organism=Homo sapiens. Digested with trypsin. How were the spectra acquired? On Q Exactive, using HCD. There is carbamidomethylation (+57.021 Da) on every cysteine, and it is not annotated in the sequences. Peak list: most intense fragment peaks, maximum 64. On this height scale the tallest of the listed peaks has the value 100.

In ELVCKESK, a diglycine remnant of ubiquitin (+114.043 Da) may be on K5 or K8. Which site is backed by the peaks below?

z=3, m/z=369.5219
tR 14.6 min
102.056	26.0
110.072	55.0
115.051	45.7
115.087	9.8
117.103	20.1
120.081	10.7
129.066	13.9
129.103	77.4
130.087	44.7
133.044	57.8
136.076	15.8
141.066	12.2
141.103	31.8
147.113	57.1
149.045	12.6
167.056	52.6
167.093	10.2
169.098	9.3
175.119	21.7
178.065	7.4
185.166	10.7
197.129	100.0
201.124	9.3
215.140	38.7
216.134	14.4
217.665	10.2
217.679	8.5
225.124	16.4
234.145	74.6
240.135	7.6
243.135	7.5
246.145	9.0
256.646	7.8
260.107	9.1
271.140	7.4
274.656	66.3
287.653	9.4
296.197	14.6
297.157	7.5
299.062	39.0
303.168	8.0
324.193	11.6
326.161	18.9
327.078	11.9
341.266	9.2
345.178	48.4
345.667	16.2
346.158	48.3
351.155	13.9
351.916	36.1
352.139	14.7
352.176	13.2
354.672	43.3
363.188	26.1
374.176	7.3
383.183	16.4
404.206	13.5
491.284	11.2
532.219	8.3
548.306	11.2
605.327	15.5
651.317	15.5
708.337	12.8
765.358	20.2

The modification must be on K5, not on K8, to fit y1 at 147.113, y2 at 234.145 and y3 at 363.188. The modification is placed on K5, which gives ELVCK[GG]ESK.

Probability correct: 0.99
Explained peaks: 102.056: a1 | 129.103: y1-H2O | 130.087: y1-NH3 | 133.044: imm(C(cam)) | 147.113: y1 | 215.140: a2 | 216.134: y2-H2O | 225.124: b2-H2O | 234.145: y2 | 243.135: b2 | 303.168: y4++ | 324.193: b3-H2O | 345.178: y3-H2O | 346.158: y3-NH3 | 363.188: y3 | 374.176: y5-H2O++ | 383.183: y5++ | 532.219: int. CK[GG]E | 605.327: y4 | 765.358: y5